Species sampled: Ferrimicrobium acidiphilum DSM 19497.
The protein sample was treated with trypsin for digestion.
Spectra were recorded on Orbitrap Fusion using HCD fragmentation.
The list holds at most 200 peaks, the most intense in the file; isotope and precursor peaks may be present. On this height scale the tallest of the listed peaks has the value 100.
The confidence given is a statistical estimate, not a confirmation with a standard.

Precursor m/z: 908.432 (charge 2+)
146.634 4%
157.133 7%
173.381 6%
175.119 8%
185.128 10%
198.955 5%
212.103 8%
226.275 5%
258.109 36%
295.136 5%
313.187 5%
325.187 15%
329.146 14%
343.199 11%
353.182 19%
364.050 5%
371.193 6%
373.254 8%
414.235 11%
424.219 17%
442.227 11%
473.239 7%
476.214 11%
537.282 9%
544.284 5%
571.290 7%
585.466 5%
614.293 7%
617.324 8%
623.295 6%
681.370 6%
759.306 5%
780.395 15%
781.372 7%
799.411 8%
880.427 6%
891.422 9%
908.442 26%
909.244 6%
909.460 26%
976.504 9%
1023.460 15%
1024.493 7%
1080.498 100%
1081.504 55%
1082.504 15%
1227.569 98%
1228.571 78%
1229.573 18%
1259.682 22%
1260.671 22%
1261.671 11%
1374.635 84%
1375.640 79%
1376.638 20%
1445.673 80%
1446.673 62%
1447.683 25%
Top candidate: EGAIAFFGDQYQ[+0.9840]DVVR
Estimated confidence: 95%
Mods: deamidation on Q12
Molecular formula: C82H118N20O27
Theoretical neutral mass: 1814.8475 Da
Explained intensity: 77%
Bonds covered: 10 of 15
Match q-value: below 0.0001
Species: Ferrimicrobium acidiphilum
Neutral mass: 1814.849 Da
Assigned peaks:
175.119,y(1)
373.254,y(3)
617.324,y(5)
780.395,y(6)
1023.460,y(8)
1080.498,y(9)
1227.569,y(10)
614.293,y(10)++
1374.635,y(11)
1445.673,y(12)
258.109,b(3)
371.193,b(4)
442.227,b(5)
891.422,y(7)-NH3
353.182,b(4)-H2O
424.219,b(5)-H2O
571.290,b(6)-H2O
343.199,a(4)
414.235,a(5)
157.133,internal AI-CO
185.128,internal AI
313.187,internal GAIA
1081.504,y(9) isotope
1082.504,y(9) 2nd isotope
1228.571,y(10) isotope
1229.573,y(10) 2nd isotope
1375.640,y(11) isotope
1376.638,y(11) 2nd isotope
1446.673,y(12) isotope
1447.683,y(12) 2nd isotope